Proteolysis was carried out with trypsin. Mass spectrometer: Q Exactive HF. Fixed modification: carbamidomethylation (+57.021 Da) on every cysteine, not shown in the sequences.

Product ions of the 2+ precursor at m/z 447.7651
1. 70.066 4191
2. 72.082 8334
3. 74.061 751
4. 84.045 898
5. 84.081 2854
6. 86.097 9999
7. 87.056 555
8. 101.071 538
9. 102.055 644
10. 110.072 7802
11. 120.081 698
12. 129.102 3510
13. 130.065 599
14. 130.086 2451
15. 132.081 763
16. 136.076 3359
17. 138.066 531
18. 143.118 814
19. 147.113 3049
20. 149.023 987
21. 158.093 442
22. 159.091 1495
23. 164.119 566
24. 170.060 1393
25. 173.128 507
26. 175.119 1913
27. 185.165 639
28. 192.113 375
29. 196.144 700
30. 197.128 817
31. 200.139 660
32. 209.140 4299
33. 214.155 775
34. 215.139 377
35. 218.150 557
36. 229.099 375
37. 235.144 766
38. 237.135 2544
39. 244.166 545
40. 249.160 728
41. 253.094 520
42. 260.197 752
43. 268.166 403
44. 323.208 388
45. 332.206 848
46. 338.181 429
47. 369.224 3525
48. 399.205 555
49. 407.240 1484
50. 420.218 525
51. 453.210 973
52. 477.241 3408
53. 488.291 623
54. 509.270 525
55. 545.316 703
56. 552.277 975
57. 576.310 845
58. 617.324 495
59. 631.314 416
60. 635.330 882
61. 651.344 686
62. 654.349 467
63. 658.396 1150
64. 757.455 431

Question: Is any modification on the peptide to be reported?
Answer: No modifications to list.

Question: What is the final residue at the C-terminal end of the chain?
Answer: K, that is, lysine.

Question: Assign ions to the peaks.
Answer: 86.097 [immonium L/I]; 72.082 [immonium V]; 110.072 [immonium H]; 209.140 [a2]; 70.066 [immonium P]; 129.102 [y1-H2O]; 147.113 [y1]; 84.081 [immonium K-NH3]; 237.135 [b2]; 130.086 [y1-NH3]; 407.240 [b4]; 658.396 [y6]; 635.330 [b6]; 332.206 [b3-H2O]; 260.197 [y2]; 545.316 [y5]; 488.291 [y4]; 399.205 [int. LGPM]; 617.324 [b6-H2O]; 268.166 [int. LGP]; 229.099 [int. PM]

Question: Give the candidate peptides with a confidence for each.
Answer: {"HVLGPMLK": "very high, 99%"}

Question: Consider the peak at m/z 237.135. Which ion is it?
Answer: Ion b2 is the peak at m/z 237.135: the first 2 residues (HV), charge 1+.